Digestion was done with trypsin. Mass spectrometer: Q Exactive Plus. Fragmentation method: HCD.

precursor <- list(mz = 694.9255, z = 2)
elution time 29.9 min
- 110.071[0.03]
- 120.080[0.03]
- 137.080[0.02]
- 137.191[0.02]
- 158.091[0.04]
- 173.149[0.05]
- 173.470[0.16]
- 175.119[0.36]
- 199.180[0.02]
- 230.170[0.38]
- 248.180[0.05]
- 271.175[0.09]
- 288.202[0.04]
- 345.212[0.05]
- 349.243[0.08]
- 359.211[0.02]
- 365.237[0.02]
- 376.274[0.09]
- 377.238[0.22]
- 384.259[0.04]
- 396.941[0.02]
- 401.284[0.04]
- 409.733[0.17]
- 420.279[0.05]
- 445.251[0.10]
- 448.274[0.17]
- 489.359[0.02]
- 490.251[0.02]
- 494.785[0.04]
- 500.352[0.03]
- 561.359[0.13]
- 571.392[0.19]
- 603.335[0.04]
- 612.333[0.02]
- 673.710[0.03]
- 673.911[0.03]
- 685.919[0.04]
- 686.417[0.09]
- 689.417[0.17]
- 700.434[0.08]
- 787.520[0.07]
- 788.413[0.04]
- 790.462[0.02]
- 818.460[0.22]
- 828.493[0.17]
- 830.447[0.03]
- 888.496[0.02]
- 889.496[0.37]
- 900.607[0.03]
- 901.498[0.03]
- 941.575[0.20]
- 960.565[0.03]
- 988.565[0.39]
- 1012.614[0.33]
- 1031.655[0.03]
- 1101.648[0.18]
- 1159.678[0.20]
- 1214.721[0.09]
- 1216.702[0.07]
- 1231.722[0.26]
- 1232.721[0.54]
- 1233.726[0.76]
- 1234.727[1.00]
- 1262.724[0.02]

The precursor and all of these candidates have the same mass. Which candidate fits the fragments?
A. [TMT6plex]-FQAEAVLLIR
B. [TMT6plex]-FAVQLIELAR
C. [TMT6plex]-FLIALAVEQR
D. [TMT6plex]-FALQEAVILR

D

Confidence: 0.99
Fragment matches: 120.080 F immonium; 158.091 y(1)-NH3; 175.119 y(1); 230.170 intact tag; 271.175 y(2)-NH3; 288.202 y(2); 349.243 a(1); 377.238 b(1); 384.259 y(3)-NH3; 401.284 y(3); 420.279 a(2); 448.274 b(2); 500.352 y(4); 561.359 b(3); 571.392 y(5); 685.919 precursor-H2O(2+); 686.417 precursor-NH3(2+); 689.417 b(4); 700.434 y(6); 790.462 a(5); 818.460 b(5); 828.493 y(7); 889.496 b(6); 941.575 y(8); 960.565 a(7); 988.565 b(7); 1012.614 y(9); 1101.648 b(8); 1214.721 b(9)
Probably mixed in: [TMT6plex]-EMIANLLK[TMT6plex] (2+), giving 376.274 y(1); 489.359 y(2); 490.251 b(2); 603.335 b(3); 787.520 y(5); 788.413 b(5); 900.607 y(6); 901.498 b(6)